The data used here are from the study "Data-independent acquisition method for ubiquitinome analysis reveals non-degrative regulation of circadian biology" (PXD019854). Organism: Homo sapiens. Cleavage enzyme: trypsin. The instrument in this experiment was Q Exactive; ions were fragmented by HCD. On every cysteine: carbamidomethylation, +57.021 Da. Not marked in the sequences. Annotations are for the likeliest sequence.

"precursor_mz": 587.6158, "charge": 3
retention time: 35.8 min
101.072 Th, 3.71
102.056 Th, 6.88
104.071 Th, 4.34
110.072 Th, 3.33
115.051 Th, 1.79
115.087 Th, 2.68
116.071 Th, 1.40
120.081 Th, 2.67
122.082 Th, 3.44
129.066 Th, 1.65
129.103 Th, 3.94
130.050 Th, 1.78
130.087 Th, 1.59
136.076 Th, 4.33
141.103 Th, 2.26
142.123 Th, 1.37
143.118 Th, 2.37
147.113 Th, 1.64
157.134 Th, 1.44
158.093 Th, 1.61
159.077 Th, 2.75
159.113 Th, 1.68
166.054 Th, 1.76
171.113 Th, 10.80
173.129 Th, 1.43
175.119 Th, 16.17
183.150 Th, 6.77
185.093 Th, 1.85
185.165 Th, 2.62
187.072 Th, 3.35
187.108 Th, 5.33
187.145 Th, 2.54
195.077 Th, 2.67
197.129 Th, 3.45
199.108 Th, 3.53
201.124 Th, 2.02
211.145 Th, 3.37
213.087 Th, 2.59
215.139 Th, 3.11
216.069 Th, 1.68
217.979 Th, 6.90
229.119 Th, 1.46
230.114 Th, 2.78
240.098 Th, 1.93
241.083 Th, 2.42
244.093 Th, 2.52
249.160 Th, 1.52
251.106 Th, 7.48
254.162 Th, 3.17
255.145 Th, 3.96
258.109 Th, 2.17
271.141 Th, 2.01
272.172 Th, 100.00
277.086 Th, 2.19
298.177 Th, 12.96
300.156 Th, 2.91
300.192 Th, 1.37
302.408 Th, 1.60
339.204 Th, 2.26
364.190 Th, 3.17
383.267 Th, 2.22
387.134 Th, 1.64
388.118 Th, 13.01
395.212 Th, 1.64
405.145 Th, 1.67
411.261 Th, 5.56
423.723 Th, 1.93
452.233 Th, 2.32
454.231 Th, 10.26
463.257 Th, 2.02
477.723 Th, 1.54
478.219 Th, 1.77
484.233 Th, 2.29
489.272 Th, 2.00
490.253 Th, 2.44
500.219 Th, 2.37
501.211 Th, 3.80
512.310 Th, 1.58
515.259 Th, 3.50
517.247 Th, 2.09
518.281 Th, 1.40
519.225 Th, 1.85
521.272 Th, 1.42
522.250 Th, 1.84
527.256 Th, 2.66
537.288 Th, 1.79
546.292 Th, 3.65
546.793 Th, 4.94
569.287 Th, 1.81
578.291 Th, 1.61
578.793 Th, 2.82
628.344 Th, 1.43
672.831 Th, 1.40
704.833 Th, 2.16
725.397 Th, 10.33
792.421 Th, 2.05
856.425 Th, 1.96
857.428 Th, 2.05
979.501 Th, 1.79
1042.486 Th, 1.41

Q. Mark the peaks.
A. 101.072 = a1, 102.056 = imm E, 158.093 = y1-17, 175.119 = y1, 183.150 = int PL-28, 185.093 = int DP-28, 211.145 = int PL, 213.087 = int DP, 230.114 = a2, 240.098 = b2-18, 241.083 = b2-17, 244.093 = int QD, 254.162 = y2-18, 255.145 = y2-17, 258.109 = b2, 272.172 = y2, 277.086 = int EM[Oxidation], 339.204 = int PLQ, 387.134 = b3-18, 388.118 = b3-17, 405.145 = b3, 454.231 = b4-64, 500.219 = b4-18, 501.211 = int K[GG]EM[Oxidation]-18, 515.259 = y4, 519.225 = int K[GG]EM[Oxidation], 628.344 = y5, 725.397 = y6

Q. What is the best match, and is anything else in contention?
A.
#1 QEM[Oxidation]LK[GG]EM[Oxidation]PLQDPR - 0.99